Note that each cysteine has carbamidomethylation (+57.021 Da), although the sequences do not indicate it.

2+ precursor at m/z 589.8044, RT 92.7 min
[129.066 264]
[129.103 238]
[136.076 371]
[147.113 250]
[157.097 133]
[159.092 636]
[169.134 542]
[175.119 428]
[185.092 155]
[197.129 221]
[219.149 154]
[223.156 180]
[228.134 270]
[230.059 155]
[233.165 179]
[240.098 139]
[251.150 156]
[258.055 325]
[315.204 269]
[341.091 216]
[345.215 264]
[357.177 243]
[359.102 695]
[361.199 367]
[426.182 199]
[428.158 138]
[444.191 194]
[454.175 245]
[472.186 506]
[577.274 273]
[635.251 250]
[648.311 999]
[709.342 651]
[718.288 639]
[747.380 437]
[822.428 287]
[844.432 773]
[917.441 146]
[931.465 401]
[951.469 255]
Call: LNEIGSWFGR
Confidence: highly likely, 90%
Other candidates: none found
Modifications: none
Chemical formula: C54H79N15O15
Mass error: +5.3 ppm
Explained intensity: 24%
Bonds covered: 4 of 9
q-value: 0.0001
Source protein: Mitochondrial ATP synthase F chain (A0A8R2AQH8)
Protein positions: 36-45
Protein's organism: Bombyx mori
Precursor neutral mass: 1177.594 Da
Order taken from the database: L1-N2, G5-G9
Annotated peaks: 159.092 (Imm-W); 175.119 (y1); 228.134 (b2); 357.177 (b3); 361.199 (y3-H2O); 709.342 (y6); 822.428 (y7); 951.469 (y8)

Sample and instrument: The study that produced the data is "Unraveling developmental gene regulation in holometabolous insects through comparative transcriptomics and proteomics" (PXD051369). Source species: Bombyx mori. Sample conditions: material: whole animal; time: egg, freshly laid (white); stage: egg. Cleavage enzyme: trypsin. How were the spectra acquired? On Orbitrap Exploris 480, using HCD.